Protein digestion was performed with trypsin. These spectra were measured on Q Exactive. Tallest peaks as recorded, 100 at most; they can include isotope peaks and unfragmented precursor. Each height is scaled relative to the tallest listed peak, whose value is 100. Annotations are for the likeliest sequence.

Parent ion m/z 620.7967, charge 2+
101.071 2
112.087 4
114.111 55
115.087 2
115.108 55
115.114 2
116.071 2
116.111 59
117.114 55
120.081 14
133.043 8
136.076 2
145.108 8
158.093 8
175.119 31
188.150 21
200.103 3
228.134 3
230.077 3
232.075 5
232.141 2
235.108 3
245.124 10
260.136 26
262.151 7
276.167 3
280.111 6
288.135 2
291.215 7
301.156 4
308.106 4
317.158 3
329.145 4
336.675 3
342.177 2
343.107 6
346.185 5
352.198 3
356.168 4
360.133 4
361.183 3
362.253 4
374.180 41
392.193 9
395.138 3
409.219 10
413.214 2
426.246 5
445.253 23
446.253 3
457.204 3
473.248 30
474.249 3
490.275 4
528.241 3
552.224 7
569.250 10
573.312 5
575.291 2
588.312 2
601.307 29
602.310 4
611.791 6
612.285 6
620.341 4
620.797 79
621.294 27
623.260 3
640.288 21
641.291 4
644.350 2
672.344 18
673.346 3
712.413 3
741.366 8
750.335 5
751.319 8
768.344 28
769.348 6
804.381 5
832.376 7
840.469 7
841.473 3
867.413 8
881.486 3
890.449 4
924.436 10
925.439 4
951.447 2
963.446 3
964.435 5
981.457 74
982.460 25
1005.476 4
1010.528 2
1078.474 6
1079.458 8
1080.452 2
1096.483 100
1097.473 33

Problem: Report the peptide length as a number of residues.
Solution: It contains 10 residues.

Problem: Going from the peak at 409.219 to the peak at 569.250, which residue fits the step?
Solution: A residue mass of 160.031, that of cysteine (C) with carbamidomethylation, matches the observed gap of 160.031.

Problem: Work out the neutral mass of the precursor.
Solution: The calculation (m/z − 1.00728) × 2 returns 1239.579 Da.

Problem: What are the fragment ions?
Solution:
immonium Q 101.071
immonium R-NH3 112.087
reporter ion 114.111
reporter ion 115.108
reporter ion 115.114
reporter ion 116.111
reporter ion 117.114
immonium F 120.081
immonium C(cam) 133.043
whole tag 145.108
y1-NH3 158.093
y1 175.119
int(QA) 200.103
int(VQ) 228.134
int(AC[+57.0215]) 232.075
a1 232.141
int(FS) 235.108
y2-NH3 245.124
b1 260.136
y2 262.151
int(C[+57.0215]F-CO) 280.111
int(C[+57.0215]F) 308.106
b2 317.158
int(GGVQ) 342.177
a3 346.185
b3-H2O 356.168
int(QAC[+57.0215]) 360.133
b3 374.180
y3-NH3 392.193
int(C[+57.0215]FS) 395.138
y3 409.219
a4 445.253
a4 isotope 446.253
b4 473.248
b4 isotope 474.249
y4-NH3 552.224
y4 569.250
a5 573.312
b5 601.307
b5 isotope 602.310
precursor-H2O++ 611.791
precursor-NH3++ 612.285
precursor++ 620.797
precursor++ isotope 621.294
y5-NH3 623.260
y5 640.288
y5 isotope 641.291
a6 644.350
b6 672.344
b6 isotope 673.346
y6-H2O 750.335
y6-NH3 751.319
y6 768.344
y6 isotope 769.348
a7 804.381
b7 832.376
y7 867.413
y8 924.436
y8 isotope 925.439
y9-H2O 963.446
y9-NH3 964.435
y9 981.457
y9 isotope 982.460

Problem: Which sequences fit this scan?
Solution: [+144.1021]-DGGVQAC[+57.0215]FSR
Probability: 0.99

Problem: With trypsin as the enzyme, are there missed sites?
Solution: None present.

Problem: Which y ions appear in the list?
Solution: y1, y2, y3, y4, y5, y6, y7, y8 and y9.

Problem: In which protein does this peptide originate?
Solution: Guanine nucleotide-binding protein G(i) subunit alpha-3 (Gnai3, Q9DC51), residues 133 to 142.